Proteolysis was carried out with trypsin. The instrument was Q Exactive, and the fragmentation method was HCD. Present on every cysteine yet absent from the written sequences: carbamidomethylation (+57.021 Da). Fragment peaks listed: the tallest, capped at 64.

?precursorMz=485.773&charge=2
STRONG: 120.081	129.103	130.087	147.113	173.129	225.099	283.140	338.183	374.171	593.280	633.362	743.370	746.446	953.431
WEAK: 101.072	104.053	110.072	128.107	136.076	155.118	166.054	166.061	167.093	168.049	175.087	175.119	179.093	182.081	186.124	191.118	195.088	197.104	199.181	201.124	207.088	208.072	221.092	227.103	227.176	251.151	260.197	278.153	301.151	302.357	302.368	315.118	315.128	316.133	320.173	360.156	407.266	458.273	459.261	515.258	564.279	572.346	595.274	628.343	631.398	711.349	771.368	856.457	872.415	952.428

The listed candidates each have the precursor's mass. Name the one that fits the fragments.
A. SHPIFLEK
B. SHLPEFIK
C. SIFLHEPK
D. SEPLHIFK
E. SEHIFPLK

Option B. Number of matched b and y ions: 3 for A, 9 for B, 2 for C, 3 for D and 3 for E.

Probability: 98%
Explained peaks:
147.113  y1+
260.197  y2+
407.266  y3+
633.362  y5+
746.446  y6+
225.099  b2+
338.183  b3+
564.279  b5+
711.349  b6+
129.103  y1-H2O+
130.087  y1-NH3+
207.088  b2-H2O+
320.173  b3-H2O+
197.104  a2+
374.171  PEF internal
110.072  immonium H
120.081  immonium F